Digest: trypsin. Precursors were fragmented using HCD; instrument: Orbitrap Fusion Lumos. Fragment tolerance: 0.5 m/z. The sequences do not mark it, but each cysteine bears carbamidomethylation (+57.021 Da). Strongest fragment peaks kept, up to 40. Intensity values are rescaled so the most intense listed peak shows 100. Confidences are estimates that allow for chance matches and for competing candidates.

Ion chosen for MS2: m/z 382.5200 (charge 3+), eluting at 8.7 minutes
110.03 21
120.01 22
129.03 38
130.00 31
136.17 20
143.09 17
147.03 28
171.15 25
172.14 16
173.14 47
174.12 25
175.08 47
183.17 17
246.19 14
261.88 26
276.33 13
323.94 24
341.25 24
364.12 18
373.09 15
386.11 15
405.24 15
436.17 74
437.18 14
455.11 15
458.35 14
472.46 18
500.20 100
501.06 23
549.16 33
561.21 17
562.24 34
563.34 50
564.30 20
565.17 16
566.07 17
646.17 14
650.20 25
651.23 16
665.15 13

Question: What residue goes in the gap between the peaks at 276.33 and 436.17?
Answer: Observed 159.84, residue mass 160.03, matched to cysteine (C) with carbamidomethylation.

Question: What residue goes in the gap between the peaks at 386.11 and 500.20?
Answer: A residue mass of 114.04, that of asparagine (N), matches the observed gap of 114.09.

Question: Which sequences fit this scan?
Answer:
#1 RDGGNPLCTR (prob. 99%)

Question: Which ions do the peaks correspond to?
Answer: 129.03 = a1; 175.08 = y1; 276.33 = y2; 323.94 = y5(2+); 386.11 = b4; 436.17 = y3; 437.18 = y3 13C; 500.20 = b5; 501.06 = b5 13C; 549.16 = y4; 646.17 = y5

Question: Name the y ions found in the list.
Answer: y1, y2, y3, y4 and y5.

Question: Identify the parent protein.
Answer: Vacuolar protein sorting-associated protein 11 homolog (VPS11, Q9H270, Homo sapiens), residues 121 to 130.

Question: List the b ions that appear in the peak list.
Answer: b4 and b5.